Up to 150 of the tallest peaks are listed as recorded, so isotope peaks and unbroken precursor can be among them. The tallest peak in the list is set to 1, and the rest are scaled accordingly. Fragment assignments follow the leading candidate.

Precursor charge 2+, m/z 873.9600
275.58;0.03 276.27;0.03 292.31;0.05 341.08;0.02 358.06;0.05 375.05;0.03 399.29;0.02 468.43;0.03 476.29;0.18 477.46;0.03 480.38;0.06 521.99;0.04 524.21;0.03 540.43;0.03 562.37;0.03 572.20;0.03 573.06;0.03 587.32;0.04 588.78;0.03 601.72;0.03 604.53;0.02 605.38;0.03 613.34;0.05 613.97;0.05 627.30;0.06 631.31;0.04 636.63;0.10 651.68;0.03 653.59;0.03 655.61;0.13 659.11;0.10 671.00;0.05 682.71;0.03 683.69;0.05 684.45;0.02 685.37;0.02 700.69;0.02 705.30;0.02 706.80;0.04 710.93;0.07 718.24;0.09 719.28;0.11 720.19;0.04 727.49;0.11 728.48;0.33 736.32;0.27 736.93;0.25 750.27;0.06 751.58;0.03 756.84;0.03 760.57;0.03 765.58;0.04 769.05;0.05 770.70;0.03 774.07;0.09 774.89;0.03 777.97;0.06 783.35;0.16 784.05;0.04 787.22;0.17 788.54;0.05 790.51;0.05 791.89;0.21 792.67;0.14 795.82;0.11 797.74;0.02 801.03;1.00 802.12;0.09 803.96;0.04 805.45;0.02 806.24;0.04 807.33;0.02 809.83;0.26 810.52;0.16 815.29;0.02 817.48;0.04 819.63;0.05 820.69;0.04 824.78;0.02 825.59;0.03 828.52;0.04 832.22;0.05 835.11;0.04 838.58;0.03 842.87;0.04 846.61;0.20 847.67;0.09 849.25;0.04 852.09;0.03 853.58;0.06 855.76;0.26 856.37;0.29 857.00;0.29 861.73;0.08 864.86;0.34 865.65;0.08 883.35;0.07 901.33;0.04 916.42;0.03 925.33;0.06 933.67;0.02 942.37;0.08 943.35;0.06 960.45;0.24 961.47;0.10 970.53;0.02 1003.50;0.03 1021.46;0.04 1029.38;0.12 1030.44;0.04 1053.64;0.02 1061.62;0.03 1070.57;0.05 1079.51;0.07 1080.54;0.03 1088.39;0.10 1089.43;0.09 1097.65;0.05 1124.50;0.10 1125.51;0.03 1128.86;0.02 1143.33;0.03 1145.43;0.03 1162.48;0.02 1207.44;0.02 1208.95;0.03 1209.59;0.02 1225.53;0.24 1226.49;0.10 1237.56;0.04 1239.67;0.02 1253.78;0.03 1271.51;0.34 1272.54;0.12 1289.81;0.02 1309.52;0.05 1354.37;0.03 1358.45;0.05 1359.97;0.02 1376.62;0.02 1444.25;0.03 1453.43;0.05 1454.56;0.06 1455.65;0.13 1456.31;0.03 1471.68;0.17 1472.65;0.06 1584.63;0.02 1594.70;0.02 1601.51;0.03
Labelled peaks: 476.29 is y4; 718.24 is y6 +LE; 960.45 is y8 +NK; 1088.39 is y9 +K; 1225.53 is y10 +H; 1455.65 is y12 +TE; 728.48 is y12(2+); 659.11 is b5; 787.22 is b6 +K; 901.33 is b7 +N; 1029.38 is b8 +K; 1271.51 is b10 +LE; 1471.68 is b12 +SL; 736.32 is b12(2+); 801.03 is b13(2+) +E; 942.37 is y8-H2O; 1070.57 is y9-H2O; 719.28 is y12-H2O(2+); 783.35 is y13-H2O(2+); 375.05 is b3-H2O; 883.35 is b7-H2O; 1124.50 is b9-H2O; 864.86 is parent-H2O(2+); 477.46 is y4 M+1; 961.47 is y8 M+1; 1030.44 is b8 M+1; 1089.43 is y9 M+1; 1226.49 is y10 M+1; 1272.54 is b10 M+1; 1472.65 is b12 M+1
Likeliest peptide: YQTEHKNKLESLEK - 99%
PTMs: none
Molecular formula: C76H123N21O26
Share of listed intensity explained: 44%
Bonds covered: 9 of 13
Protein's organism: Homo sapiens
Observed mass: 1745.905 Da

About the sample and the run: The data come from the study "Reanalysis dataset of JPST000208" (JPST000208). Sample from Homo sapiens. Recorded for this sample: material: cultured cells; health: colorectal cancer; mixed cell lines: SW480 (non-metastatic) and SW620 (metastatic). The digestion used trypsin. Note that the instrument was LTQ Orbitrap Velos. Fragment masses are of low resolution, good to about 0.5 m/z.